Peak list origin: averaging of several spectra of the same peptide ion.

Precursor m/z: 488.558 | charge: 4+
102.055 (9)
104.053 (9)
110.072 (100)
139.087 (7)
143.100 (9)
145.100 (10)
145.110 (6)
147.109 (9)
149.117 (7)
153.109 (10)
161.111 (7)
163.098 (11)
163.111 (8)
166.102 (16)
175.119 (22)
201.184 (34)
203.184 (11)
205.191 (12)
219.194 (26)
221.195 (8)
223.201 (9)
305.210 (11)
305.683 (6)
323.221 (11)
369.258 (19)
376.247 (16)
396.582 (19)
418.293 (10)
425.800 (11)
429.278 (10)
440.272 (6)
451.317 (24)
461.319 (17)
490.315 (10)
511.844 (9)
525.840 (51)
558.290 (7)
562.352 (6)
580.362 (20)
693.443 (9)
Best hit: (+304.21)-K(+304.21)LAEHALEK(+304.21) (confidence 99%)
Modifications: an iTRAQ 8-plex tag on the N-terminus, an iTRAQ 8-plex tag on K1 and an iTRAQ 8-plex tag on K9
Molecular formula: C67[13C]21H151N22[15N]3O23
Calculated mass: 1950.2030 Da
Matched intensity: 48%
Bonds covered: 8 of 8
Residues whose order the peaks leave open: none
Peak annotations: 451.317: y1, 580.362: y2, 693.443: y3, 369.258: b1++, 425.800: b2++, 461.319: b3++, 525.840: b4++, 396.582: b5+++, 562.352: y2-H2O, 102.055: imm. E, 110.072: imm. H, 305.210: whole tag

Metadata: The analysed material came from Escherichia coli. The peptide ions were fragmented by HCD.